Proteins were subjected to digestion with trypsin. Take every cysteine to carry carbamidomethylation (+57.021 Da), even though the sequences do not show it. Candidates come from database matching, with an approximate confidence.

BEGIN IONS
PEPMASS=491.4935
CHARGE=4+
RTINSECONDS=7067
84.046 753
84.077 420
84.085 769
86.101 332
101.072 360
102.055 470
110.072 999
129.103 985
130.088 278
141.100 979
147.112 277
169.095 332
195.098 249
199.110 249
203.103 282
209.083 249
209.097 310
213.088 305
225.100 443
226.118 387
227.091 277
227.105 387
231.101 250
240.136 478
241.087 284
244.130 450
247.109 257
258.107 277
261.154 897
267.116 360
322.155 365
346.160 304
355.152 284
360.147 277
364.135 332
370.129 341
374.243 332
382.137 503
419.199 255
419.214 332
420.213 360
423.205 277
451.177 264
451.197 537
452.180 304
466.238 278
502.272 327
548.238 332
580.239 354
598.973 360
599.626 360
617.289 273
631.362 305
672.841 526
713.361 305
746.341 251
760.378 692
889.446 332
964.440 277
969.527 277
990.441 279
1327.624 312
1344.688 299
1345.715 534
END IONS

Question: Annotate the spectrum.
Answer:
147.11: y(1)
261.15: y(2)
374.24: y(3)
631.36: y(5)
760.38: y(6)
889.45: y(7)
990.44: y(8)
1344.69: y(11)
672.84: y(11) 2+
598.97: y(15) 3+
169.10: b(2)
423.21: b(8) 2+
129.10: y(1)-H2O
130.09: y(1)-NH3
244.13: y(2)-NH3
1327.62: y(11)-NH3
141.10: a(2)
322.16: int PSH
360.15: int TEE
419.21: int PPSH
451.20: int PSHE
84.05: imm. E-H2O
101.07: imm. Q
102.06: imm. E
110.07: imm. H

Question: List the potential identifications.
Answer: {"APPSHEPEKTEEEQLNK": "confident, 99%"}

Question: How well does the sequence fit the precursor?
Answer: Since the calculated m/z is 491.4905, the error works out to +6.0 ppm.